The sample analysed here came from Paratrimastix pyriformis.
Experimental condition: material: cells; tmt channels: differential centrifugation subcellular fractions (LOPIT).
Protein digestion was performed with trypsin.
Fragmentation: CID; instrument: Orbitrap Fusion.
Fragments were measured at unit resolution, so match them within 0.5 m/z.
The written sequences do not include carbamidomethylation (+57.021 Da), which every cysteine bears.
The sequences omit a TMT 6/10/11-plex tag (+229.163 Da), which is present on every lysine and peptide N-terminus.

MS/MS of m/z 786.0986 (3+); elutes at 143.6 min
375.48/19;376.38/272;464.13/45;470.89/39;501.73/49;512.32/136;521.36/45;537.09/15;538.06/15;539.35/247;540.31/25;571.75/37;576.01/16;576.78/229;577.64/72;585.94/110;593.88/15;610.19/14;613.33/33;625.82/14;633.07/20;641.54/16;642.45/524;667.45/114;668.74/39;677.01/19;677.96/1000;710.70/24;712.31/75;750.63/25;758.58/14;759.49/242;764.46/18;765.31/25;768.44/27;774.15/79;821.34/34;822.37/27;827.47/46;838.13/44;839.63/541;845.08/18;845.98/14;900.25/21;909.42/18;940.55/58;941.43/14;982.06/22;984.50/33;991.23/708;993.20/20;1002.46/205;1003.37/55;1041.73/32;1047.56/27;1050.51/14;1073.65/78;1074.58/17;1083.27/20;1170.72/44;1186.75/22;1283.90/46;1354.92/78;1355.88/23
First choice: AAQLVDLTELAYGDQYK
Confidence in the match: high
Modifications: only the fixed ones
Formula: C101[13C]8H172N22[15N]2O33
Explained intensity: 84%
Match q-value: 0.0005
Protein: Hydrolase (PAPYR_5102, A0ABQ8UNH1)
Residues: 149-165
Measured neutral mass: 2355.274 Da
Order taken from the database: A1-L4, G13-D14
Annotated peaks:
375.48/19 (?);376.38/272 (y1);464.13/45 (?);470.89/39 (?);501.73/49 (?);512.32/136 (b8-18^2);521.36/45 (?);537.09/15 (?);538.06/15 (?);539.35/247 (y2);540.31/25 (y2 iso1);571.75/37 (?);576.01/16 (?);576.78/229 (b9-18^2);577.64/72 (?);585.94/110 (b9^2);593.88/15 (?);610.19/14 (?);613.33/33 (b4);625.82/14 (?);633.07/20 (?);641.54/16 (?);642.45/524 (b10^2);667.45/114 (y3);668.74/39 (?);677.01/19 (?);677.96/1000 (b11^2);710.70/24 (?);712.31/75 (b5);750.63/25 (b12-18^2);758.58/14 (?);759.49/242 (b12^2);764.46/18 (?);765.31/25 (?);768.44/27 (?);774.15/79 (?);821.34/34 (?);822.37/27 (?);827.47/46 (b6);838.13/44 (?);839.63/541 (y5);845.08/18 (?);845.98/14 (?);900.25/21 (?);909.42/18 (?);940.55/58 (b7);941.43/14 (b7 iso1);982.06/22 (b16-18^2);984.50/33 (?);991.23/708 (b16^2);993.20/20 (?);1002.46/205 (y6);1003.37/55 (y6 iso1);1041.73/32 (b8);1047.56/27 (?);1050.51/14 (?);1073.65/78 (y7);1074.58/17 (y7 iso1);1083.27/20 (?);1170.72/44 (b9);1186.75/22 (y8);1283.90/46 (b10);1354.92/78 (b11);1355.88/23 (b11 iso1)